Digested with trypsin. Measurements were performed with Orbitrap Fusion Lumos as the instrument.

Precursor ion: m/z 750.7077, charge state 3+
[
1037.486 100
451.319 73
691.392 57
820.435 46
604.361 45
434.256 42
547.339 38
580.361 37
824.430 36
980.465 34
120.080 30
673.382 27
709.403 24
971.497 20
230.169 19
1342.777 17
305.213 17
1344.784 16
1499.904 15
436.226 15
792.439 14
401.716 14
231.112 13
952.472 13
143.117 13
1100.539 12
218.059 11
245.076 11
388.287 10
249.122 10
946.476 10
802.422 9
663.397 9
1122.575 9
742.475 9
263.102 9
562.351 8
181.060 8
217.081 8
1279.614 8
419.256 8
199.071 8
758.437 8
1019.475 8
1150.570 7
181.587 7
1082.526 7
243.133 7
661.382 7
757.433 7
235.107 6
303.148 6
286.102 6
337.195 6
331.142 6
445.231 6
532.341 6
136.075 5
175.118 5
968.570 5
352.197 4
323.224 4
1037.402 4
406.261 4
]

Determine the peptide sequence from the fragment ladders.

Charge 3+ and m/z 750.7077 put the neutral mass of the precursor at 2249.101 Da.

We read the y series from the C-terminus, starting from water plus a proton (19.018):
y1 451.319: +432.301 = K(+304.21)
y2 580.361: +129.042 = E
y3 709.403: +129.042 = E
y4 824.430: +115.027 = D
y5 971.497: +147.067 = F
y6 1100.539: +129.042 = E
Last y ion to whole peptide (MH+): 1149.57 = residues not identified by this step

b ladder as read from the N-terminus, with a proton (1.007) as the base:
b1 434.256: +433.249 = E with the terminal +304.21
b2 547.339: +113.083 = L/I
b3 604.361: +57.022 = G
b4 691.392: +87.031 = S
b5 820.435: +129.043 = E
b6 980.465: +160.030 = C(+57.02)
b7 1037.486: +57.021 = G
b8 1150.570: +113.084 = L/I
b9 1279.614: +129.044 = E

Record: peptide [+304.2071]-ELGSEC[+57.0215]GIEFDEEK[+304.2071], matched; mass 2249.102 Da, calculated. Telling L from I takes more than these masses.

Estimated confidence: 99%
Assigned peaks: imm(F) 120.080, internal SE-H2O 199.071, internal SE 217.081, internal C[+57.0215]G 218.059, internal FD-CO 235.107, internal IE 243.133, internal DE 245.076, internal FD 263.102, cleaved tag 305.213, internal C[+57.0215]GI 331.142, a1 406.261, b1 434.256, y1 451.319, b2 547.339, y2-H2O 562.351, y2 580.361, b3 604.361, a4 663.397, b4-H2O 673.382, b4 691.392, y3 709.403, a5 792.439, b5-H2O 802.422, b5 820.435, y4 824.430, a6 952.472, y5 971.497, b6 980.465, b7-H2O 1019.475, b7 1037.486, y6-H2O 1082.526, y6 1100.539, a8 1122.575, b8 1150.570, b9 1279.614